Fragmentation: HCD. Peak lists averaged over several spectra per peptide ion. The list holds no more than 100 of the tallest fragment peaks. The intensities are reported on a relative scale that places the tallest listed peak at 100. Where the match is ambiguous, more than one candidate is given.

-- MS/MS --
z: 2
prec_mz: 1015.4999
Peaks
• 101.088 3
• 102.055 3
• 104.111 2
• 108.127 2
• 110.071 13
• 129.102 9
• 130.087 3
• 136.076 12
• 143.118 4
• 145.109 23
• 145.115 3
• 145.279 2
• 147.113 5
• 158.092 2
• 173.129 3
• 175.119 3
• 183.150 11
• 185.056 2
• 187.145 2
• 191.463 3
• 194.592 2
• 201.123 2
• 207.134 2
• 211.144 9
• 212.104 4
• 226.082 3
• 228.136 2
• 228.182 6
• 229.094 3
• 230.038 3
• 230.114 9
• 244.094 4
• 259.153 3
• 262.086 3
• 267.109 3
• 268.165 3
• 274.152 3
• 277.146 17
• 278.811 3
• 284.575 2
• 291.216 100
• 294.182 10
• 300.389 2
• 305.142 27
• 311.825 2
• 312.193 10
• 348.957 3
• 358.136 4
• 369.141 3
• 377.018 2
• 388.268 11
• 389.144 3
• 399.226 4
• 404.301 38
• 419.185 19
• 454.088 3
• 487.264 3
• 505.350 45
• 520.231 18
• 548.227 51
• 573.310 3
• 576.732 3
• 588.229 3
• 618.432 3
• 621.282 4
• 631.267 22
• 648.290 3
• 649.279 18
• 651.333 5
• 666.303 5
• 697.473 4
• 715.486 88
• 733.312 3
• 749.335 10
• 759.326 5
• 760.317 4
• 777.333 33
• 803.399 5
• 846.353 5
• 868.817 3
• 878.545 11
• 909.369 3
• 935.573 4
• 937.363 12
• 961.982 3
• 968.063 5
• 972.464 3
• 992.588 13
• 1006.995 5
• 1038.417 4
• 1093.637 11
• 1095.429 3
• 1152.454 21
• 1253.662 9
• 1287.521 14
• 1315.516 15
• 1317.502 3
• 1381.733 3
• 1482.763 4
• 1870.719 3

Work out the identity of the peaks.
- y1+ +K(+144.10), 291.22
- y2+ +I, 404.30
- y3+ +T, 505.35
- y4+ +L, 618.43
- y5+ +P, 715.49
- y6+ +Y, 878.55
- y7+ +G, 935.57
- y8+ +G, 992.59
- y9+ +T, 1093.64
- y10+ +C(+57.02), 1253.66
- y11+ +Q, 1381.73
- y12+ +T, 1482.76
- b1+ +(+144.10)-C(+57.02), 305.14
- b2+ +N, 419.19
- b3+ +E, 548.23
- b4+ +T, 649.28
- b5+ +Q, 777.33
- b6+ +C(+57.02), 937.36
- b7+ +T, 1038.42
- b8+ +G, 1095.43
- b9+ +G, 1152.45
- b10+ +Y, 1315.52
- y5-H2O+, 697.47
- b4-H2O+, 631.27
- b5-H2O+, 759.33
- b5-NH3+, 760.32
- a1+, 277.15
- a3+, 520.23
- a4+, 621.28
- a5+, 749.34
- a6+, 909.37
- a10+, 1287.52
- parent-NH3++, 1007.00
- internal-PL-CO, 183.15
- internal-PL, 211.14
- internal-TQ-H2O, 212.10
- internal-NE-H2O, 226.08
- internal-TQ, 230.11
- internal-NE, 244.09
- internal-C(+57.02)T, 262.09
- internal-PLT-H2O, 294.18
- internal-PLT, 312.19
- Imm-E, 102.06
- Imm-Y, 136.08
- intact tag, 145.11

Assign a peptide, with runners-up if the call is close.
* (+144.10)-C(+57.02)NETQC(+57.02)TGGYPLTIK(+144.10) 99%